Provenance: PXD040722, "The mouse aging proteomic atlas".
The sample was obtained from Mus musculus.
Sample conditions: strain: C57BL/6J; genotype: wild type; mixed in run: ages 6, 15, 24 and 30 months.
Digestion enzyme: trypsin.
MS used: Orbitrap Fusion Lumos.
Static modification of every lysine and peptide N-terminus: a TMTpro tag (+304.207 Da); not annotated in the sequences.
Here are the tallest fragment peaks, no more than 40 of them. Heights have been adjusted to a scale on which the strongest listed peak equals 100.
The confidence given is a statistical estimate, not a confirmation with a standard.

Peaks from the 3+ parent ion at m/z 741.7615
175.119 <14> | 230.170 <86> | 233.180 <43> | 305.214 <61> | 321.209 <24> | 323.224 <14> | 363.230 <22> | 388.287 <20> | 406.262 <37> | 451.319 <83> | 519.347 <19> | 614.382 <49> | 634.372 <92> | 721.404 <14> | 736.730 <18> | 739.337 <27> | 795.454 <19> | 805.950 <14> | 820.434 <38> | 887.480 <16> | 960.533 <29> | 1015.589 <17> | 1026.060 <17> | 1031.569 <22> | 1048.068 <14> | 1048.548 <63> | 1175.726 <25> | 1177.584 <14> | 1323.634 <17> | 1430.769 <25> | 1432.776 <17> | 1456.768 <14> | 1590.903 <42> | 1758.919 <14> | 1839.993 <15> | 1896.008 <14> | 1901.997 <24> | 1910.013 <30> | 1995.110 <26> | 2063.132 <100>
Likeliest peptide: TLDGELDEKYK, 99%
Chemical formula: C81[13C]21H166N16[15N]6O31 | Monoisotopic mass: 2222.2616 Da | Error: +0.5 ppm | Share of listed intensity explained: 40% | Cleavages seen: 8 of 10 | Organism: Mus musculus | Precursor neutral mass: 2222.263 Da | Residues the ladder does not order: G4-E5, L6-D7
Peak assignments:
175.119 <14> (unknown) | 230.170 <86> (unknown) | 233.180 <43> (unknown) | 305.214 <61> (intact tag) | 321.209 <24> (unknown) | 323.224 <14> (unknown) | 363.230 <22> (unknown) | 388.287 <20> (unknown) | 406.262 <37> (b1) | 451.319 <83> (y1) | 519.347 <19> (b2) | 614.382 <49> (y2) | 634.372 <92> (b3) | 721.404 <14> (unknown) | 736.730 <18> (unknown) | 739.337 <27> (unknown) | 795.454 <19> (y8 2+) | 805.950 <14> (unknown) | 820.434 <38> (b5) | 887.480 <16> (unknown) | 960.533 <29> (unknown) | 1015.589 <17> (unknown) | 1026.060 <17> (unknown) | 1031.569 <22> (unknown) | 1048.068 <14> (unknown) | 1048.548 <63> (b7) | 1175.726 <25> (y4) | 1177.584 <14> (b8) | 1323.634 <17> (unknown) | 1430.769 <25> (unknown) | 1432.776 <17> (unknown) | 1456.768 <14> (unknown) | 1590.903 <42> (unknown) | 1758.919 <14> (unknown) | 1839.993 <15> (unknown) | 1896.008 <14> (unknown) | 1901.997 <24> (unknown) | 1910.013 <30> (unknown) | 1995.110 <26> (unknown) | 2063.132 <100> (unknown)